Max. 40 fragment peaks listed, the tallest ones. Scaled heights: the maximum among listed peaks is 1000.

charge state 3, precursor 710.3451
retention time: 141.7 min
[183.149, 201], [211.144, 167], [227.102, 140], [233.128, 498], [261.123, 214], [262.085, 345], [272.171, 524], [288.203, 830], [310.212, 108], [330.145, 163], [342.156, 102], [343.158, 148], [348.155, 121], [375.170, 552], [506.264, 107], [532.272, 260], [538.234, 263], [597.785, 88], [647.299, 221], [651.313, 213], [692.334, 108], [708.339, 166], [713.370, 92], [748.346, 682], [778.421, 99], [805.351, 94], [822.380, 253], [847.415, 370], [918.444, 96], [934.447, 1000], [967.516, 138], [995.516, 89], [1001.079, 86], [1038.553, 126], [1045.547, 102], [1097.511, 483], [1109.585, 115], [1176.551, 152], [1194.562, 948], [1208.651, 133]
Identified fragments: 288.203 (y2+); 532.272 (y4+); 647.299 (y5+); 748.346 (y6+); 847.415 (y7+); 934.447 (y8+); 1097.511 (y9+); 1194.562 (y10+); 597.785 (y10++); 262.085 (b2+); 375.170 (b3+); 538.234 (b4+); 651.313 (b5+); 708.339 (b6+); 822.380 (b7+); 1176.551 (y10-H2O+); 805.351 (b7-NH3+); 918.444 (b8-NH3+); 183.149 (int. LP-CO); 211.144 (int. LP); 233.128 (int. PY-CO); 261.123 (int. PY); 330.145 (int. PYS-H2O); 348.155 (int. PYS)
Call: M[Oxidation]NIYIGNLPYSVTDEDLR [0.99]
Chemical formula: C93H145N23O32S; Error: -0.6 ppm; Matched intensity: 79%; Bond coverage: 14 of 17; Source protein: RNA-binding protein (CT0132, Q8KG36); Organism: Chlorobaculum tepidum; Order not shown by the fragments: M1-N2, E15-D16, L17-R18

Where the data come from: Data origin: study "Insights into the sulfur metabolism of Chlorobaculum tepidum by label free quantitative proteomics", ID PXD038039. Species sampled: Chlorobaculum tepidum TLS. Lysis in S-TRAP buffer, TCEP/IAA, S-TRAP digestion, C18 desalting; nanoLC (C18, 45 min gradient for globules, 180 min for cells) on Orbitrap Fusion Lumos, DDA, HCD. Peptides were produced with trypsin as the protease. For these spectra the fragmentation method was HCD.